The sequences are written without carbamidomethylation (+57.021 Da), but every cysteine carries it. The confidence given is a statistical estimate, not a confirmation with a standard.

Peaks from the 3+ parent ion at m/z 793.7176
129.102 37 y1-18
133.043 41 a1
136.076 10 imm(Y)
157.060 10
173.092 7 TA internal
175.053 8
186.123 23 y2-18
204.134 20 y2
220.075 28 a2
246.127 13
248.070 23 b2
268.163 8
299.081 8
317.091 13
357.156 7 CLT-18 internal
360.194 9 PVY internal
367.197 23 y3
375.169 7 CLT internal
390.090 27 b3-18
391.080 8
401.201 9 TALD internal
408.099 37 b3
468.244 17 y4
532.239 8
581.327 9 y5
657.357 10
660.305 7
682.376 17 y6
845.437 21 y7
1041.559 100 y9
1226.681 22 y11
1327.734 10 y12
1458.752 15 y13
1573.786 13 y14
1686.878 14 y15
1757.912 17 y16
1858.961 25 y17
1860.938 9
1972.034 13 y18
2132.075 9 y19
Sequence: CSCLTALDMTGKPVYTLTYGK, probability 99%
Mods: only the fixed ones
Precursor error: -0.4 ppm
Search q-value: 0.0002
Measured neutral mass: 2378.131 Da

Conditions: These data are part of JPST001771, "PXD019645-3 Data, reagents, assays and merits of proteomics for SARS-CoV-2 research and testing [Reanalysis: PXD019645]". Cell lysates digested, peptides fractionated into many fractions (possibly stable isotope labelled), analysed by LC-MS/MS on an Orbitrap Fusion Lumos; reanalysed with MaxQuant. The sample: material: cells. The digestion used trypsin. Mass spectrometer: Orbitrap Fusion Lumos.